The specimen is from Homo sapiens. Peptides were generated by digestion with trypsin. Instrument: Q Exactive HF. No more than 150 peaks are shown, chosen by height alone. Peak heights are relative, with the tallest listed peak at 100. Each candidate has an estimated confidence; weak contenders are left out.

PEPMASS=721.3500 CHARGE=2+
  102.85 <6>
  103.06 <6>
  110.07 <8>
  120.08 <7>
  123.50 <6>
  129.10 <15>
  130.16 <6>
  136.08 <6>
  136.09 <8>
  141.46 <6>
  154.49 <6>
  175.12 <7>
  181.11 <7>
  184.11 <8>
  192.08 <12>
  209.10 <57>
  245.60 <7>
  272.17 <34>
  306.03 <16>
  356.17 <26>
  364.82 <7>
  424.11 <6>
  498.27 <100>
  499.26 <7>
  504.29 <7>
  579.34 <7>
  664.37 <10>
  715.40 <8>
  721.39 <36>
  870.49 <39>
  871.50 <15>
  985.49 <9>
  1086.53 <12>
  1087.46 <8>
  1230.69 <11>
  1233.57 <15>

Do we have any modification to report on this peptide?
Negative.

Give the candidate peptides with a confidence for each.
AHFTFQPDPEPR
Assignment confidence: near certain

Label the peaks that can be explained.
H immonium (110.07); F immonium (120.08); y1+ (175.12); a2+ (181.11); b2+ (209.10); y2+ (272.17); b3+ (356.17); y4+ (498.27); y8+ (985.49); y9+ (1086.53); y10+ (1233.57)

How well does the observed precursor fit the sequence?
Computed m/z 721.3466, giving +4.7 ppm error.

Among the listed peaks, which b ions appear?
b2 and b3.

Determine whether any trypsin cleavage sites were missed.
No missed sites.